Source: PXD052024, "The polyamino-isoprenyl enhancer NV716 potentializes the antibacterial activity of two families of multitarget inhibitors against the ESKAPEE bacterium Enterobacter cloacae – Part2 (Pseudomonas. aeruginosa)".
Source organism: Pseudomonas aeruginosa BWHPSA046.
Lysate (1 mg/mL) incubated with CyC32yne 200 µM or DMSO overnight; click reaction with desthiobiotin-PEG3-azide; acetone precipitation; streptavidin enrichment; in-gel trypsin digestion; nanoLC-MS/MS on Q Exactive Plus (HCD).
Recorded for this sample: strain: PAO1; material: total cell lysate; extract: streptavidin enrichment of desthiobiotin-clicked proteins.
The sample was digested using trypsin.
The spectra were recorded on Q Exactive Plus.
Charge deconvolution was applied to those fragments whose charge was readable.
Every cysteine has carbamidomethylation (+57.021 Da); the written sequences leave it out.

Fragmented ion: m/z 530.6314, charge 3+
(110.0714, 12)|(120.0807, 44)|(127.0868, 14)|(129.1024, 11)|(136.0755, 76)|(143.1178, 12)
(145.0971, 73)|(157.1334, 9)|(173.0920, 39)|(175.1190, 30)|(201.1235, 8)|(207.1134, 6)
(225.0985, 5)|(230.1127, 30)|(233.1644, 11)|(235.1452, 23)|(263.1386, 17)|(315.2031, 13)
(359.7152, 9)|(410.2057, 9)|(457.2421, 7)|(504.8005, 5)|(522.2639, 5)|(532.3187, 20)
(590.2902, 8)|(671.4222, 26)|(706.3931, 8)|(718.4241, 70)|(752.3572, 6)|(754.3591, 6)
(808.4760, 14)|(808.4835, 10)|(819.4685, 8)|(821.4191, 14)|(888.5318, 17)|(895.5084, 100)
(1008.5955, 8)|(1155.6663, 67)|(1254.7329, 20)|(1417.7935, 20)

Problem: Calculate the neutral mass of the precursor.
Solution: The m/z less the proton mass (1.00728), all multiplied by 3, is 1588.872 Da.

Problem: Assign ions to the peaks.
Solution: {"110.0714": "imm. H", "120.0807": "imm. F", "136.0755": "imm. Y", "145.0971": "a2", "173.0920": "b2", "175.1190": "y1", "201.1235": "internal IS", "225.0985": "internal SH", "235.1452": "internal YV-CO", "263.1386": "internal YV", "410.2057": "internal YVF", "504.8005": "y9++", "671.4222": "y6", "808.4760": "y7", "895.5084": "y8", "1008.5955": "y9", "1155.6663": "y10", "1254.7329": "y11", "1417.7935": "y12"}

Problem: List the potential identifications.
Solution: TAYVFISHNLAVVR
P(correct): 0.99

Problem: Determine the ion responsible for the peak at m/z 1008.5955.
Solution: m/z 1008.5955 represents y9, namely the last 9 residues (ISHNLAVVR), charge 1+.